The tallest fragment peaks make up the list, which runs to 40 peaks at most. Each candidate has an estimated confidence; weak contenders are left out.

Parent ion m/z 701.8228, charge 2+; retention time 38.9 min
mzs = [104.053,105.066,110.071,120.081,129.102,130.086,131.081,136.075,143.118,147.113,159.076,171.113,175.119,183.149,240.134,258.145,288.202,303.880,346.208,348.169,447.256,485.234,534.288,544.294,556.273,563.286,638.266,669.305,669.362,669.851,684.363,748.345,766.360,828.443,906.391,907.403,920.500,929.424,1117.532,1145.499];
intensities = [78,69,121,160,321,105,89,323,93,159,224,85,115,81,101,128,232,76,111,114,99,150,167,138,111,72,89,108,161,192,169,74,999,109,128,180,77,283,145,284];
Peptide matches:
- TGVSEYPPYMMK (confident)
Theoretical neutral mass: 1401.6309 Da; Backbone bonds with an ion: 6 of 11; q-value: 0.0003; Protein: Fibronectin type III and SPRY domain-containing protein 2 (FSD2, A1L4K1); Residues: 98-109; Taxon: Homo sapiens; Precursor neutral mass: 1401.631 Da
Fragment matches: y6+ = 766.360 | imm. Y = 136.075 | y1-H2O+ = 129.102 | y9+ = 1145.499 | y7+ = 929.424 | b2+ = 159.076 | y1+ = 147.113 | b3+ = 258.145 | y5+ = 669.305 | y1-NH3+ = 130.086 | b3-H2O+ = 240.134 | a2+ = 131.081 | imm. M = 104.053

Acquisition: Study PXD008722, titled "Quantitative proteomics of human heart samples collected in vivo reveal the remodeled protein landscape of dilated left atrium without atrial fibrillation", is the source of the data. The biological source of the sample is Homo sapiens. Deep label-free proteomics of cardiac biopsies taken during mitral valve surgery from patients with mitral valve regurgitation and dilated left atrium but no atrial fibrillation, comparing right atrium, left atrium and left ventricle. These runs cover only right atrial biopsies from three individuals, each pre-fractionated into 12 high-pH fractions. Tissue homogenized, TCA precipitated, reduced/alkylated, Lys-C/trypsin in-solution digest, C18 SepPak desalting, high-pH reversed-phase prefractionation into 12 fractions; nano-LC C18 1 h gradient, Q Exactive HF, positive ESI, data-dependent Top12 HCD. Sample details: material: right atrium biopsy; clinical group: mitral valve regurgitation; fraction: 1. The peptides come from proteins digested with trypsin. Fragmentation used: HCD.